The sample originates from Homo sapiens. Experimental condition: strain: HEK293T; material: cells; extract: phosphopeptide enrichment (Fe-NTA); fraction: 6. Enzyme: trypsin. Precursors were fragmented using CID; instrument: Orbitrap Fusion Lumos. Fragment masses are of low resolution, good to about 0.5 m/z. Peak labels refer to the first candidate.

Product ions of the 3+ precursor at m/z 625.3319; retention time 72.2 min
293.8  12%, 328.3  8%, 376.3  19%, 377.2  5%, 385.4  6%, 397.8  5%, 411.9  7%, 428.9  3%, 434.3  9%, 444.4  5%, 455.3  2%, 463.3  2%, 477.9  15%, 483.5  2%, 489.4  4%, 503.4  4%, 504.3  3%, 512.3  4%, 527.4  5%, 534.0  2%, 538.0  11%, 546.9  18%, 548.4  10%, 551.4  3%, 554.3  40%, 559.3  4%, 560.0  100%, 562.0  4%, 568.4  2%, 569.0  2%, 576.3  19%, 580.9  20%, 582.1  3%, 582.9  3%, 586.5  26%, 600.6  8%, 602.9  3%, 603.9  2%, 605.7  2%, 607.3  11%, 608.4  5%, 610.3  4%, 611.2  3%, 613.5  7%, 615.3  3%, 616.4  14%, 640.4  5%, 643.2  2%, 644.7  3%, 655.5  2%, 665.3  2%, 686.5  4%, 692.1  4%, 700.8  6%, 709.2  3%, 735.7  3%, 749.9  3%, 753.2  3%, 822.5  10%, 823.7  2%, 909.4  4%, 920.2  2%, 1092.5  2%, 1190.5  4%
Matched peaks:
376.3 → y1+ +K(tmt)
489.4 → y2+ +I
586.5 → y3+ +P
293.8 → y3++
434.3 → y5++ +NS(ph)
477.9 → y6++ +S
444.4 → b2+ +(tmt)-LT
640.4 → b4+ +PV
655.5 → y4-H3PO4+
328.3 → y4-H3PO4++
385.4 → y5-H3PO4++
428.9 → y6-H3PO4++
569.0 → y8-H3PO4++
822.5 → b6-H3PO4+
411.9 → b6-H3PO4++
455.3 → b7-H3PO4++
512.3 → b8-H3PO4++
823.7 → b6-H3PO4+ iso1
Likeliest peptide: (tmt)-LTPVS(ph)LSNS(ph)PIK(tmt), 95%
Chemical formula: C72[13C]8H140N16[15N]2O28P2
Theoretical neutral mass: 1872.9769 Da
Mass error: -1.6 ppm
Intensity explained: 28%
Bond coverage: 7 of 11